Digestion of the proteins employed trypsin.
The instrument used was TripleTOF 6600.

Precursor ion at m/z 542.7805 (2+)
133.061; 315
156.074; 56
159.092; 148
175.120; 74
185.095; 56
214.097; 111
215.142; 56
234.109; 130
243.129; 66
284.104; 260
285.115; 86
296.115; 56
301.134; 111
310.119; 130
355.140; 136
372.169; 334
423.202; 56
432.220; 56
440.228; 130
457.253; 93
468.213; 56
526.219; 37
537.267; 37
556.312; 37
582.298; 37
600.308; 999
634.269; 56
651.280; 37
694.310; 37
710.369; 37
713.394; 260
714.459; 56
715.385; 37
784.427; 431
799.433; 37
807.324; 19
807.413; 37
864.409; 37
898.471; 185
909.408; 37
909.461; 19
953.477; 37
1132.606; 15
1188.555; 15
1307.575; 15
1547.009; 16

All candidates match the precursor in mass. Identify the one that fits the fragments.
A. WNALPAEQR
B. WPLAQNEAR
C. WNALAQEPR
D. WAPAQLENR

Choice A (WNALPAEQR). Matching b and y ions: 9 for A, 3 for B, 7 for C and 2 for D.

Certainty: near certain, 99%
Marked peaks: 159.09 imm(W); 175.12 y1; 243.13 y4-18(2+); 284.10 b2-17; 301.13 b2; 355.14 b3-17; 372.17 b3; 432.22 y3; 582.30 b5; 600.31 y5; 713.39 y6; 784.43 y7; 898.47 y8